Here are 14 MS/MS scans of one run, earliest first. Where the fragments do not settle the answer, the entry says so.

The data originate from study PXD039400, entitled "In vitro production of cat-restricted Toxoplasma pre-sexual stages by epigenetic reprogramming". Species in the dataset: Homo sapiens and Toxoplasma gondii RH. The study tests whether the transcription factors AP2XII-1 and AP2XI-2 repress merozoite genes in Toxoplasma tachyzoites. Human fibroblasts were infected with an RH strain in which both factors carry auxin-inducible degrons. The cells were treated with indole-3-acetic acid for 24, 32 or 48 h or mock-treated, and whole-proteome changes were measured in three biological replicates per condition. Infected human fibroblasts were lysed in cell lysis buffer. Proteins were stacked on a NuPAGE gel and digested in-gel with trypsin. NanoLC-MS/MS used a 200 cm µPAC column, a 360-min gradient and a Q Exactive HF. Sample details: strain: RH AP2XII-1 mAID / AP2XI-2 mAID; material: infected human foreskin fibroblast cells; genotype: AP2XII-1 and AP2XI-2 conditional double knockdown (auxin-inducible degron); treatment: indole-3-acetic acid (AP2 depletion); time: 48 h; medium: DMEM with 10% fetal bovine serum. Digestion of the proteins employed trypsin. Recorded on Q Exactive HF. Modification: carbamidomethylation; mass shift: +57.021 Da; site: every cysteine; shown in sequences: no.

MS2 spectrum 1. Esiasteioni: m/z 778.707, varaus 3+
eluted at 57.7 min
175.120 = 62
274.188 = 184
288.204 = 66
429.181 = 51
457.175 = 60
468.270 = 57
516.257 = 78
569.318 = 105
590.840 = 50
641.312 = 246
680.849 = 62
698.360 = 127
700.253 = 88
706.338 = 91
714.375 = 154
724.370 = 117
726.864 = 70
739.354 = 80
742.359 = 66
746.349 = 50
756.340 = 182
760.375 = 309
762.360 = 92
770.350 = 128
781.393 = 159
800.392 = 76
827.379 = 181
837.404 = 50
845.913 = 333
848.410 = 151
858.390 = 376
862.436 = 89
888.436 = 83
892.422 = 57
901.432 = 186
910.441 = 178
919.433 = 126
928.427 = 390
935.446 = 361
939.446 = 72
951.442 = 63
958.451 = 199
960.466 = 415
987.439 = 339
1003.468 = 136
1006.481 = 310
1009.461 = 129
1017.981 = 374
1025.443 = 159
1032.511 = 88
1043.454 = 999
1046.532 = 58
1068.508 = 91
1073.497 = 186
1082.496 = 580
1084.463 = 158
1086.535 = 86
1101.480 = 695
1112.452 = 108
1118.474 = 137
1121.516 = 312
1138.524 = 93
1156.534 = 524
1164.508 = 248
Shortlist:
1. AVEDTQENSTGVFRPENADVR, probability 0.99
Molecular formula: C96H152N30O38; Explained intensity: 25%; Backbone bonds with an ion: 10 of 20; Protein's organism: Toxoplasma gondii
Peak identities: 175.12 -> y1 | 274.19 -> y2 | 680.85 -> y12²⁺ | 724.37 -> y13²⁺ | 781.39 -> y14²⁺ | 800.39 -> y7 | 837.40 -> y15-NH3²⁺ | 845.91 -> y15²⁺ | 901.43 -> y16-NH3²⁺ | 960.47 -> y17²⁺ | 1009.46 -> y18-NH3²⁺ | 1017.98 -> y18²⁺ | 1073.50 -> y19-H2O²⁺ | 1082.50 -> y19²⁺ | 1086.54 -> y9-NH3
Probably co-isolated: GASWIDTADGSANHR, charge 2, m/z 779.36; its peaks: 641.31 -> y6 | 756.34 -> y7 | 827.38 -> y8 | 928.43 -> y9 | 1043.45 -> y10 | 1156.53 -> y11

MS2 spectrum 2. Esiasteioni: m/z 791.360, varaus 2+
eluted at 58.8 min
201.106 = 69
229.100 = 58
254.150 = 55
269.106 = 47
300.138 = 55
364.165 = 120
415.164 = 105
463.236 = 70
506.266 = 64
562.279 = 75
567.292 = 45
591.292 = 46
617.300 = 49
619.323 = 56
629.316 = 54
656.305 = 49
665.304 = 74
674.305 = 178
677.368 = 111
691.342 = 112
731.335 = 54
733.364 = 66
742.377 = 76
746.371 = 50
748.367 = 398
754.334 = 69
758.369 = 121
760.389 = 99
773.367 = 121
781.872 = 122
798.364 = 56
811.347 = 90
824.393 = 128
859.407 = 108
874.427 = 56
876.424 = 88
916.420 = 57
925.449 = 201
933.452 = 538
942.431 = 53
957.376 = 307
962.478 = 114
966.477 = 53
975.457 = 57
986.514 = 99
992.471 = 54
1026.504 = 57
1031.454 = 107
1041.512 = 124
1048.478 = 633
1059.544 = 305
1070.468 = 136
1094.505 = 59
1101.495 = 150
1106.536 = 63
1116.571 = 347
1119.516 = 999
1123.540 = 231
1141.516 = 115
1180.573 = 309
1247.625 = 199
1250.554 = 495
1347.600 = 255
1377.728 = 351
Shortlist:
1. YAPMADGQGGQDIMK, probability 0.99
Molecular formula: C66H104N18O23S2; Explained intensity: 48%; Backbone bonds with an ion: 9 of 14; Protein's organism: Toxoplasma gondii
Peak identities: 201.11 -> internal-PM-CO | 229.10 -> internal-PM | 300.14 -> internal-APM | 415.16 -> internal-PMAD | 506.27 -> y4 | 617.30 -> y5-NH3 | 665.30 -> y13-H2O²⁺ | 674.31 -> y13²⁺ | 691.34 -> y6 | 731.34 -> y7-NH3 | 748.37 -> y7 | 859.41 -> y8-NH3 | 876.42 -> y8 | 916.42 -> y9-NH3 | 933.45 -> y9 | 1031.45 -> y10-NH3 | 1048.48 -> y10 | 1101.50 -> y11-H2O | 1119.52 -> y11 | 1250.55 -> y12 | 1347.60 -> y13
Probably co-isolated: LSAEGPTTM(+15.99)TLVCGK, charge 2, m/z 790.89; its peaks: 364.17 -> y3 | 463.24 -> y4 | 677.37 -> y6 | 925.45 -> y8 | 1026.50 -> y9 | 1180.57 -> y11

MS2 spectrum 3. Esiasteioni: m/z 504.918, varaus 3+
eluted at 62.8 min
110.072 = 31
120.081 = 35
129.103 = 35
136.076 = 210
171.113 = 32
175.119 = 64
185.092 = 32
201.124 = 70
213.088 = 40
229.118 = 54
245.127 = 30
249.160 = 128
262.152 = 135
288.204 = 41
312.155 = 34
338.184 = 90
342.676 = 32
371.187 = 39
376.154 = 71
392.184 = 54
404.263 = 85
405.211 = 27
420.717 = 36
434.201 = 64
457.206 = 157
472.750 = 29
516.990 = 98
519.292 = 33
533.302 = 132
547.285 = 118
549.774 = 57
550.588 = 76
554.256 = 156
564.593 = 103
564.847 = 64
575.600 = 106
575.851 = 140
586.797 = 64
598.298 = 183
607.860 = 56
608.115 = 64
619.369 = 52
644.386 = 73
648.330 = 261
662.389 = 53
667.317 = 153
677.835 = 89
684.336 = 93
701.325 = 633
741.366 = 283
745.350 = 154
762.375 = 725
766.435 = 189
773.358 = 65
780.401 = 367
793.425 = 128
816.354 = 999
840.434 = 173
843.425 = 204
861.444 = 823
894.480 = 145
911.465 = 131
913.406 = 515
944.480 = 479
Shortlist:
1. YLDLM(+15.99)VNDETRK, probability 0.99
Molecular formula: C64H105N17O23S; Explained intensity: 34%; Backbone bonds with an ion: 6 of 11; Protein's organism: Toxoplasma gondii
Peak identities: 129.10 -> y1-H2O | 136.08 -> immonium Y | 249.16 -> a2 | 376.15 -> internal-DLM(+15.99) | 392.18 -> b3 | 404.26 -> y3 | 533.30 -> y4 | 648.33 -> y5 | 745.35 -> y6-NH3 | 762.38 -> y6 | 843.43 -> y7-H2O | 861.44 -> y7 | 944.48 -> y8-CH4SO

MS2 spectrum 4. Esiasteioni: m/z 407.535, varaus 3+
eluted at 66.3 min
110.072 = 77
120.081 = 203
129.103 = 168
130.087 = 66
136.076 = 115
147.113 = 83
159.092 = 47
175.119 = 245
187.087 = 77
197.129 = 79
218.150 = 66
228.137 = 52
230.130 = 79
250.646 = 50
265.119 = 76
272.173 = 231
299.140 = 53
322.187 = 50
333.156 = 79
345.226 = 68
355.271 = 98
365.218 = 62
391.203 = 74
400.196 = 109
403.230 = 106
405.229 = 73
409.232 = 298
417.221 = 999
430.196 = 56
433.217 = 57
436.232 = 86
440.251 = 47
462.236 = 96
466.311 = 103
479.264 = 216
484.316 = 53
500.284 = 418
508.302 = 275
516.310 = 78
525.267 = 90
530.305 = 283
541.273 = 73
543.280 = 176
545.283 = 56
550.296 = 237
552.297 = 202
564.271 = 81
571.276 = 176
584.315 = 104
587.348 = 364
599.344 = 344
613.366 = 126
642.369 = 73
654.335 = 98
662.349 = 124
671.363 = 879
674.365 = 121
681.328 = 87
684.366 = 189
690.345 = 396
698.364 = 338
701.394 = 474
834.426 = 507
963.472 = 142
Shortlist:
1. AWEYYVHPR, probability 0.99
Molecular formula: C59H77N15O14; Explained intensity: 28%; Backbone bonds with an ion: 7 of 8; Protein's organism: Toxoplasma gondii
Peak identities: 110.07 -> immonium H | 136.08 -> immonium Y | 159.09 -> immonium W | 175.12 -> y1 | 230.13 -> a2 | 272.17 -> y2 | 400.20 -> internal-YVH | 409.23 -> y3 | 508.30 -> y4 | 654.34 -> y5-NH3 | 671.36 -> y5 | 834.43 -> y6 | 963.47 -> y7
Probably co-isolated: KLLEDAANFAK, charge 3, m/z 407.23; its peaks: 147.11 -> y1 | 218.15 -> y2 | 355.27 -> b3 | 365.22 -> y3 | 479.26 -> y4 | 484.32 -> b4 | 550.30 -> y5 | 599.34 -> b5

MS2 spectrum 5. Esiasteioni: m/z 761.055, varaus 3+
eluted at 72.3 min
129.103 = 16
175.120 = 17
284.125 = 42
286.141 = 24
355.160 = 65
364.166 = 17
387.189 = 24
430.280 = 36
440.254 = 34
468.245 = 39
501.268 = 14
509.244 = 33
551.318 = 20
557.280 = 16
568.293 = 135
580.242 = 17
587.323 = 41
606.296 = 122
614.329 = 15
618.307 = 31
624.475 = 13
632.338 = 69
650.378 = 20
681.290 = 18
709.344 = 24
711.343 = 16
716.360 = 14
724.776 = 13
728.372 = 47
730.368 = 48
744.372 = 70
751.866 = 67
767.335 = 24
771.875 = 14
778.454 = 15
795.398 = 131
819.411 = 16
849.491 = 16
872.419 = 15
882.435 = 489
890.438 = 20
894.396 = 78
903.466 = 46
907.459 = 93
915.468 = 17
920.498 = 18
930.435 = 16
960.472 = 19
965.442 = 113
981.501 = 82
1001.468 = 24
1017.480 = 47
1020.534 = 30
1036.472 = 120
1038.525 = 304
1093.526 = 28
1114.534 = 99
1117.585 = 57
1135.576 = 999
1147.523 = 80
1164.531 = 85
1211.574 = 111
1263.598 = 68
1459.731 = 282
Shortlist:
1. PADALPEKPVVQAAVNTSEGCK, probability 0.99
Molecular formula: C97H161N27O34S; Explained intensity: 26%; Backbone bonds with an ion: 12 of 21; Protein's organism: Toxoplasma gondii
Peak identities: 129.10 -> y1-H2O | 284.13 -> b3 | 355.16 -> b4 | 364.17 -> y3 | 440.25 -> a5 | 468.25 -> b5 | 501.27 -> b10-NH3²⁺ | 551.32 -> internal-PEKPV | 580.24 -> y5 | 681.29 -> y6 | 730.37 -> y14²⁺ | 894.40 -> y8 | 907.46 -> y17²⁺ | 965.44 -> y9 | 1036.47 -> y10 | 1147.52 -> y11-NH3 | 1164.53 -> y11 | 1263.60 -> y12 | 1459.73 -> y14

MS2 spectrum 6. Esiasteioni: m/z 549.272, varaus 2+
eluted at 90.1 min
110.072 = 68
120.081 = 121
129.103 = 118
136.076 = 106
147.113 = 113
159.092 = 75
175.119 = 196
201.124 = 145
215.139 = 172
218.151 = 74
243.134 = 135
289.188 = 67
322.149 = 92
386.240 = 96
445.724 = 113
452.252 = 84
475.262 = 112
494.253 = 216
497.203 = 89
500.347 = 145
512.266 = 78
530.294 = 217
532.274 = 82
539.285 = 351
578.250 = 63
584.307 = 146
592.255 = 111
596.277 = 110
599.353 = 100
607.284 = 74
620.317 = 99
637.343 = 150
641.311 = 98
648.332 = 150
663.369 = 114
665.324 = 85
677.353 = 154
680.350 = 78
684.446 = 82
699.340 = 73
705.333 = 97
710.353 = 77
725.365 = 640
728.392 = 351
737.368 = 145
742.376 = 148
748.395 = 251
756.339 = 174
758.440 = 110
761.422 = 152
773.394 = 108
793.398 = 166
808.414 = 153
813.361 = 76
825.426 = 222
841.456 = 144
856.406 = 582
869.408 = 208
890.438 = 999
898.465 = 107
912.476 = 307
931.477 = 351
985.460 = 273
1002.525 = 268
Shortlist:
1. YWAFGSPAAK, probability 0.90
Molecular formula: C54H72N12O13; Explained intensity: 13%; Backbone bonds with an ion: 6 of 9
Peak identities: 120.08 -> immonium F | 129.10 -> y1-H2O | 136.08 -> immonium Y | 147.11 -> y1 | 159.09 -> immonium W | 201.12 -> y2-NH3 | 218.15 -> y2 | 289.19 -> y3 | 386.24 -> y4 | 530.29 -> y6 | 748.40 -> y8

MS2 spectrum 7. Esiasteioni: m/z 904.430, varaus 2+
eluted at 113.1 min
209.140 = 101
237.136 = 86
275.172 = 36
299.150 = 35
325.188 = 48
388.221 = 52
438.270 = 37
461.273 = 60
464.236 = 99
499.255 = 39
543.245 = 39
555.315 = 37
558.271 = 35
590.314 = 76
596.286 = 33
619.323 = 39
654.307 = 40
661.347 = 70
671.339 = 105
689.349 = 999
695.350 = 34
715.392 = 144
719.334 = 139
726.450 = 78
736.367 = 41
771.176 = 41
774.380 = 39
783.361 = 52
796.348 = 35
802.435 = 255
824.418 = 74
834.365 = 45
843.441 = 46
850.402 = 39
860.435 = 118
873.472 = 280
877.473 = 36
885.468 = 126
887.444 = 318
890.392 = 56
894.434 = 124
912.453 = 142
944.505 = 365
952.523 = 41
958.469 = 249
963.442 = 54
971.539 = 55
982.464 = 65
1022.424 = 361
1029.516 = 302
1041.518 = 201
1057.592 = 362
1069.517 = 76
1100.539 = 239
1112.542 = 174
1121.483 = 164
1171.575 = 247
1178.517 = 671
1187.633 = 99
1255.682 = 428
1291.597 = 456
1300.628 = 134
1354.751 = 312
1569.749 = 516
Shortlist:
1. TASGTVIGVGMDSLGDDGR, probability 0.90
Molecular formula: C72H122N22O30S; Explained intensity: 19%; Backbone bonds with an ion: 6 of 18; Protein's organism: Toxoplasma gondii
Peak identities: 499.26 -> b6-H2O | 719.33 -> y7 | 834.37 -> y8 | 1022.42 -> y10 | 1121.48 -> y11 | 1178.52 -> y12 | 1291.60 -> y13
Probably co-isolated: HVSIQEAESYAESVGAK, charge 2, m/z 902.94; its peaks: 237.14 -> b2 | 275.17 -> y3 | 461.27 -> y5 | 590.31 -> y6 | 824.42 -> y8 | 894.43 -> b8

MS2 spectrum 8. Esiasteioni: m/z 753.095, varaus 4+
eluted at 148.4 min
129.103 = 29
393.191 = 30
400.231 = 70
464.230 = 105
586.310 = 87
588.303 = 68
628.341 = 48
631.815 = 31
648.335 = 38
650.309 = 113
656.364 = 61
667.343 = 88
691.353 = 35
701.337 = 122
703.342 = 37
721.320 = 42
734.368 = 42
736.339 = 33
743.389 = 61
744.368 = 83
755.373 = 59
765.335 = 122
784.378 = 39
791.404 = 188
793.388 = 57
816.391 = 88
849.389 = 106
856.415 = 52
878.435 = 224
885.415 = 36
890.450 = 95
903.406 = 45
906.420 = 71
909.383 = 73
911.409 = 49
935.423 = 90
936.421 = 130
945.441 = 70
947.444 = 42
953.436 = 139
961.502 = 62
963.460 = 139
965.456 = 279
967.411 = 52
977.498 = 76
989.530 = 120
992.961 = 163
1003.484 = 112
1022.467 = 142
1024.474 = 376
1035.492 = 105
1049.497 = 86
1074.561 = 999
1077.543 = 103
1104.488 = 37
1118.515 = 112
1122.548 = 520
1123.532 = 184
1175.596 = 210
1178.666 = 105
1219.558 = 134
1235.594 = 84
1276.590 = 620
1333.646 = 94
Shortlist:
1. LGKEEVCFLGPDEHTGTGGLM(+15.99)DWAAM(+15.99)R, probability 0.90
Molecular formula: C128H197N35O43S3; Explained intensity: 18%; Backbone bonds with an ion: 11 of 26
Peak identities: 393.19 -> y3 | 400.23 -> y4-CH4SO | 464.23 -> y4 | 586.31 -> y5-CH4SO | 650.31 -> y5 | 656.36 -> b6 | 701.34 -> y6-CH4SO | 765.34 -> y6 | 816.39 -> b7 | 849.39 -> b23³⁺ | 885.42 -> b16²⁺ | 945.44 -> b8-H2O | 963.46 -> b8 | 967.41 -> y18²⁺ | 992.96 -> b19²⁺ | 1049.50 -> b20²⁺
Probably co-isolated: TKGTDFEEYFLR, charge 2, m/z 753.37; its peaks: 856.42 -> y6 | 1003.48 -> y7 | 1118.52 -> y8 | 1219.56 -> y9 | 1276.59 -> y10

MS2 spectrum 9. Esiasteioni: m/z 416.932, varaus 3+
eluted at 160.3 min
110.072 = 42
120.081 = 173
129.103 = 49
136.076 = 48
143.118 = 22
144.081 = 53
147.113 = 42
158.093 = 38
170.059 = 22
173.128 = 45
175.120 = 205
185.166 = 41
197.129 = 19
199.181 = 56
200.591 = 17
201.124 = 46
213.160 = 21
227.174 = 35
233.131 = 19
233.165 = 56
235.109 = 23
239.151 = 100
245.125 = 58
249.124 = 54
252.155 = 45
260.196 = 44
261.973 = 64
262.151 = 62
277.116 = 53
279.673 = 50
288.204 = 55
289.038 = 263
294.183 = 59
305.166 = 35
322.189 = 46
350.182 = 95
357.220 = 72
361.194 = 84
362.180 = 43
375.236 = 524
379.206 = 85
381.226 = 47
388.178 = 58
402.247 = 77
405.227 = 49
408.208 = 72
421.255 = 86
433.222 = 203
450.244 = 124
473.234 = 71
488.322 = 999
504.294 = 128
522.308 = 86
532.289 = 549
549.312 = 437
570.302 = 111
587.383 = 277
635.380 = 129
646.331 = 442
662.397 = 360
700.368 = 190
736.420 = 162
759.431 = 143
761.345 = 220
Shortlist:
1. QLHAVLVLLSR, probability 0.99
Molecular formula: C57H101N17O14; Explained intensity: 57%; Backbone bonds with an ion: 8 of 10
Peak identities: 110.07 -> immonium H | 158.09 -> y1-NH3 | 173.13 -> internal-LS-CO | 175.12 -> y1 | 185.17 -> internal-VL-CO | 199.18 -> internal-LL-CO | 201.12 -> internal-LS | 213.16 -> internal-VL | 227.17 -> internal-LL | 245.13 -> y2-NH3 | 262.15 -> y2 | 322.19 -> internal-LHA | 357.22 -> y3-H2O | 361.19 -> b3-H2O | 362.18 -> b3-NH3 | 375.24 -> y3 | 379.21 -> b3 | 421.26 -> internal-LHAV | 433.22 -> b4-NH3 | 450.24 -> b4 | 488.32 -> y4 | 532.29 -> b5-NH3 | 549.31 -> b5 | 587.38 -> y5 | 662.40 -> b6

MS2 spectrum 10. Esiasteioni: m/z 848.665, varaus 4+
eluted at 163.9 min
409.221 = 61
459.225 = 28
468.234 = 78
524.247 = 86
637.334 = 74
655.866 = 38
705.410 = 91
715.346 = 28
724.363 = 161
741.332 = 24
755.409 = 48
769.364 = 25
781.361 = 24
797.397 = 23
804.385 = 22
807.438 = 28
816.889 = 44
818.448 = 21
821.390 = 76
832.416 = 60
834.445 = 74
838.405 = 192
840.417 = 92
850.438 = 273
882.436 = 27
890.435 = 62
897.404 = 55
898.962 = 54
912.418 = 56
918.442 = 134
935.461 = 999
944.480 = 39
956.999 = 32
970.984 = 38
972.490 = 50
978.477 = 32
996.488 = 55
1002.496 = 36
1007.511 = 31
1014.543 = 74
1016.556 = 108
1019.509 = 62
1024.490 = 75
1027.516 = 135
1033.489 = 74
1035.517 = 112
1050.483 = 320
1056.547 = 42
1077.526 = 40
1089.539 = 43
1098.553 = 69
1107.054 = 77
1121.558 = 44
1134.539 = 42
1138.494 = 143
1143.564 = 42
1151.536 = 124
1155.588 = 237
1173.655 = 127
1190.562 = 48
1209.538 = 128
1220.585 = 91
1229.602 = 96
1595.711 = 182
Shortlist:
1. DGNTGTLYVRPVSTVHVSGNWTDPNSLDAYR, probability 0.90
Molecular formula: C147H223N43O50; Explained intensity: 47%; Backbone bonds with an ion: 10 of 30
Peak identities: 409.22 -> y3 | 459.23 -> y8-H2O²⁺ | 468.23 -> y8²⁺ | 524.25 -> y4 | 637.33 -> y5 | 724.36 -> y6 | 821.39 -> y7-NH3 | 838.41 -> y7 | 898.96 -> b17²⁺ | 918.44 -> y8-NH3 | 935.46 -> y8 | 1019.51 -> b20-NH3²⁺ | 1050.48 -> y9 | 1077.53 -> b10 | 1151.54 -> y10 | 1220.59 -> b23-NH3²⁺ | 1595.71 -> y14

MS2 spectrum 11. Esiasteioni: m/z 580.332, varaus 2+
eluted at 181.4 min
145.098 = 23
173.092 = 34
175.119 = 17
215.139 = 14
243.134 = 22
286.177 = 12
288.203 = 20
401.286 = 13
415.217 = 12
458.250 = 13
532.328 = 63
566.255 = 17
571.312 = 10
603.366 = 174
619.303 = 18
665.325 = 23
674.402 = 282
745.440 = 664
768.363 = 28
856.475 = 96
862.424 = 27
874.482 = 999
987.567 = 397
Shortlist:
1. TAIEAAAMLLR, probability 0.99
Molecular formula: C50H90N14O15S; Explained intensity: 95%; Backbone bonds with an ion: 9 of 10; Protein's organism: Toxoplasma gondii
Peak identities: 145.10 -> a2 | 173.09 -> b2 | 175.12 -> y1 | 215.14 -> internal-IE-CO | 243.13 -> internal-IE | 286.18 -> b3 | 288.20 -> y2 | 401.29 -> y3 | 415.22 -> b4 | 532.33 -> y4 | 603.37 -> y5 | 674.40 -> y6 | 745.44 -> y7 | 856.48 -> y8-H2O | 874.48 -> y8 | 987.57 -> y9
Probably co-isolated: EDHIAVLVGSVTDDIR, charge 3, m/z 580.31; its peaks: 566.26 -> b5 | 619.30 -> y5 | 665.33 -> b6 | 862.42 -> y8

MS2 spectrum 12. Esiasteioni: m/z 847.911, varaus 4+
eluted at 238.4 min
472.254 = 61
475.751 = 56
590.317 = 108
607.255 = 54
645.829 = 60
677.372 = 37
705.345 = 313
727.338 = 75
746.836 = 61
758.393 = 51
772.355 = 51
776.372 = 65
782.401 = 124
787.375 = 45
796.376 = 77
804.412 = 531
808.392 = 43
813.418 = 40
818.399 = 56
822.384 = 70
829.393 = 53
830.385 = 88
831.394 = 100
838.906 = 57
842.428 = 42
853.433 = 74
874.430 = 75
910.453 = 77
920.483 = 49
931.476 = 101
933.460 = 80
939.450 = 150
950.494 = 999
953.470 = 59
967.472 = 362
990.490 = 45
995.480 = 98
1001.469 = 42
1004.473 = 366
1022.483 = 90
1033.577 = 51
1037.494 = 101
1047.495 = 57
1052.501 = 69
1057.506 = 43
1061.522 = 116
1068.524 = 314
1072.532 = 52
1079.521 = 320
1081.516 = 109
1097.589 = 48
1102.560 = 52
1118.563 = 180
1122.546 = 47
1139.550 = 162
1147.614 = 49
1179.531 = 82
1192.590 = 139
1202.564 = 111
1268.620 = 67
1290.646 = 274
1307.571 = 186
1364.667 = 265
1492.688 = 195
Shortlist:
1. MEFQAIDKDNDGKVSLSELEATYVDSLDQK, probability 0.90
Molecular formula: C145H230N36O55S; Explained intensity: 45%; Backbone bonds with an ion: 13 of 29; Protein's organism: Toxoplasma gondii
Peak identities: 590.32 -> y5 | 607.26 -> b5 | 705.35 -> y6 | 746.84 -> b13²⁺ | 787.38 -> y7-NH3 | 796.38 -> b14²⁺ | 804.41 -> y7 | 831.39 -> b15-NH3²⁺ | 967.47 -> y8 | 995.48 -> b18-H2O²⁺ | 1004.47 -> b18²⁺ | 1052.50 -> b19-NH3²⁺ | 1068.52 -> y9 | 1081.52 -> b29³⁺ | 1122.55 -> y10-NH3 | 1139.55 -> y10 | 1202.56 -> b22-H2O²⁺ | 1268.62 -> y11 | 1307.57 -> b11 | 1364.67 -> y12-NH3 | 1492.69 -> b13

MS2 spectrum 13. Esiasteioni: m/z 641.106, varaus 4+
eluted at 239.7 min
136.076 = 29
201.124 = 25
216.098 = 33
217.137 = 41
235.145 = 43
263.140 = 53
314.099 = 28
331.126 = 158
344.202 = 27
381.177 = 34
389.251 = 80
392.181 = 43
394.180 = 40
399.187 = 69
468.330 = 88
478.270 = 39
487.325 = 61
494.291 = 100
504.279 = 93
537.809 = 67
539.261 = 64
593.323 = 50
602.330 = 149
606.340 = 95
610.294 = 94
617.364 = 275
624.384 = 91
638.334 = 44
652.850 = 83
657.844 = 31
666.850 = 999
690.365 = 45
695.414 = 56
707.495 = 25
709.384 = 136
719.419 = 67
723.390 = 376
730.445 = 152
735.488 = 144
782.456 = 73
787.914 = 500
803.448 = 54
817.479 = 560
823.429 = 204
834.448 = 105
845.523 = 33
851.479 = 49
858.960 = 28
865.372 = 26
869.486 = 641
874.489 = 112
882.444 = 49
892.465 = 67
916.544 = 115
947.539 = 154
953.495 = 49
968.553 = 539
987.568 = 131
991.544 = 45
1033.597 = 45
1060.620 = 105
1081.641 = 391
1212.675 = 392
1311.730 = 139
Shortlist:
1. (-17.03)-QLSRHLVGLWTADNATATNLLKR, probability 0.60
Peak identities: 494.29 -> b9²⁺ | 787.91 -> b14²⁺ | 817.48 -> b7 | 823.43 -> b15²⁺ | 874.49 -> b8 | 916.54 -> y8 | 987.57 -> b9
Probably co-isolated: TNDIYVMLVSSAHGVALK, charge 3, m/z 640.01; its peaks: 216.10 -> b2 | 331.13 -> b3 | 487.33 -> y5 | 624.38 -> y6 | 782.46 -> y8 | 869.49 -> y9 | 968.55 -> y10 | 1081.64 -> y11 | 1212.68 -> y12

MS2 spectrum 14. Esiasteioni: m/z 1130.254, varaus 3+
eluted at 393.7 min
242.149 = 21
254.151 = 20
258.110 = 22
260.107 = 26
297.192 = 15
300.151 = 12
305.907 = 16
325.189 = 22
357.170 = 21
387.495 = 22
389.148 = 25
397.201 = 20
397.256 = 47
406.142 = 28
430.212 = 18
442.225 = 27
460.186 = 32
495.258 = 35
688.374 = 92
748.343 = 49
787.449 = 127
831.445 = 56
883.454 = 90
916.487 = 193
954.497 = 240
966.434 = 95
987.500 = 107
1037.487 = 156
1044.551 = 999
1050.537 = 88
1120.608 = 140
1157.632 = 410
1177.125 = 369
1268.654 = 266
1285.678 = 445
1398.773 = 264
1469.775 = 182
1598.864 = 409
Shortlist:
1. VAMQEFM(+15.99)IAPVGASTIQEAIQIGAEVYQHLK, probability 0.85
2. VAM(+15.99)QEFMIAPVGASTIQEAIQIGAEVYQHLK, probability 0.05
The fragments leave the site open.
Molecular formula: C151H242N38O46S2; Explained intensity: 71%; Backbone bonds with an ion: 12 of 30; Protein's organism: Toxoplasma gondii
Peak identities, taking the likeliest candidate: 242.15 -> internal-IQ | 254.15 -> internal-PVG | 258.11 -> internal-QE | 260.11 -> internal-MQ | 325.19 -> internal-APVG | 389.15 -> internal-MQE | 397.26 -> y3 | 430.21 -> b4 | 460.19 -> internal-AMQE | 688.37 -> y5 | 787.45 -> y6 | 916.49 -> y7 | 966.43 -> b8 | 1037.49 -> b9 | 1044.55 -> y9 | 1157.63 -> y10 | 1268.65 -> y11-NH3 | 1285.68 -> y11 | 1398.77 -> y12 | 1598.86 -> y14